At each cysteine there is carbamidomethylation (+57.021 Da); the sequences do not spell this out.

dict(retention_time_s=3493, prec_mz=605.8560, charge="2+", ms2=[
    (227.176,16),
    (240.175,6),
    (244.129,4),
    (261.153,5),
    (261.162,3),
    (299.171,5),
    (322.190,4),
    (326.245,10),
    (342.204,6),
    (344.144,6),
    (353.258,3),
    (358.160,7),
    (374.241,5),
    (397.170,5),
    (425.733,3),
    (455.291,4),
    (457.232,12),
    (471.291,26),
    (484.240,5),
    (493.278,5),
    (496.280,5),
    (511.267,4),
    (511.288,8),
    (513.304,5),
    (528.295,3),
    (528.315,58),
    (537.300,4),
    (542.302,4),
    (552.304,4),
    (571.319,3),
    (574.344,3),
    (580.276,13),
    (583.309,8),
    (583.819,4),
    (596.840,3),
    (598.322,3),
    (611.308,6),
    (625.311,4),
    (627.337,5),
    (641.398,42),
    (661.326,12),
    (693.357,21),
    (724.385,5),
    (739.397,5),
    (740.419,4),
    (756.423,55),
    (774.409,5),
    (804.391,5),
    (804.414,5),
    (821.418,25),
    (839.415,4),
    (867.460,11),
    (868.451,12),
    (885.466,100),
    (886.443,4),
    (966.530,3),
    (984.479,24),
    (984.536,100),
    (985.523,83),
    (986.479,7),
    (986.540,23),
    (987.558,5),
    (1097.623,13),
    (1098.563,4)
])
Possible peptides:
#1 LLVEDLGPINK, 99%
Calculated monoisotopic mass: 1209.6969 Da
Mass error: +0.5 ppm
Explained intensity: 60%
Cleavages seen: 9 of 10
Measured neutral mass: 1209.697 Da
Stretches of unproven order: N10-K11
Ion assignments: 227.176 b_2, 244.129 y_2-NH3, 261.153 y_2, 326.245 b_3, 342.204 internal-LVE, 344.144 internal-VED, 358.160 internal-EDL, 374.241 y_3, 455.291 b_4, 457.232 internal-LVED, 471.291 y_4, 511.288 y_5-NH3, 528.315 y_5, 552.304 b_5-H2O, 641.398 y_6, 739.397 y_7-NH3, 740.419 b_7, 756.423 y_7, 867.460 y_8-H2O, 868.451 y_8-NH3, 885.466 y_8, 966.530 y_9-H2O, 984.536 y_9, 1097.623 y_10

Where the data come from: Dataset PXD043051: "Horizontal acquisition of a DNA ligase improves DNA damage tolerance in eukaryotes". Organism of origin: Adineta vaga. Experimental condition: material: whole animal soluble protein extract. The digest was prepared with trypsin. Data were collected on timsTOF Pro.